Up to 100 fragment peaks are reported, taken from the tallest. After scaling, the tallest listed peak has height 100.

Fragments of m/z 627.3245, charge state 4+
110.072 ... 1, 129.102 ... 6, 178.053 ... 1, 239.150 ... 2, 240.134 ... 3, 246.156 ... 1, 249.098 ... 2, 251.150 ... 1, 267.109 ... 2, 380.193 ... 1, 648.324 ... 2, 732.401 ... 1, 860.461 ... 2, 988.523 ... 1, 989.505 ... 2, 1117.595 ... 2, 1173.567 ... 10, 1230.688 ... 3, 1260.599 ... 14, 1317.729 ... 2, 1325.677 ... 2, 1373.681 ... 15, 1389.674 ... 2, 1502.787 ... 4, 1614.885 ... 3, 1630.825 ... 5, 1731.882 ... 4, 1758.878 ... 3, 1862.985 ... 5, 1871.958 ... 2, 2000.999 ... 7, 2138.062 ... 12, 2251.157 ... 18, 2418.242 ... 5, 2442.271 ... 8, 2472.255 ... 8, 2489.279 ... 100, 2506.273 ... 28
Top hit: [-17.0265]-QKLHELQEKLSPLGEEM[+15.9949]RDRA
P(correct): 85%
Not ruled out: -
Mods: cyclisation to pyroglutamate on the N-terminus and oxidation on M17 | Elemental formula: C106H176N32O36S | Calculated monoisotopic mass: 2505.2646 Da | Matched intensity: 17% | Backbone bonds with an ion: 8 of 20 | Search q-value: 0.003 | Protein match: Apolipoprotein A-I (APOA1, P02647) | Taxon: Homo sapiens | Precursor neutral mass: 2505.269 Da | Order not fixed by the main ion series: Q1-K2, L3-L6, P12-D19, R20-A21
Assignments: 110.072 -> H immonium, 240.134 -> b(2)+, 246.156 -> y(2)+, 732.401 -> b(6)+, 860.461 -> b(7)+, 989.505 -> b(8)+, 1117.595 -> b(9)+, 1230.688 -> b(10)+, 1317.729 -> b(11)+, 1325.677 -> y(12)-CH4SO+, 1389.674 -> y(12)+, 2506.273 -> p+

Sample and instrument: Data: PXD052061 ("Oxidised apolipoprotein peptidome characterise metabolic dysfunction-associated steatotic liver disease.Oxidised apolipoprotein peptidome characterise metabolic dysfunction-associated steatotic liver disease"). Sample species: Homo sapiens. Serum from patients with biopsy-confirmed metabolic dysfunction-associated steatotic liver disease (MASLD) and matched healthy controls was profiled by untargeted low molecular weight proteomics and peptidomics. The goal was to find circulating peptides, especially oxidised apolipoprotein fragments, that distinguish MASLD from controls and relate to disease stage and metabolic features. The sample: material: serum. The peptides were not produced by a protease digestion step. Tandem mass spectra were obtained on Q Exactive.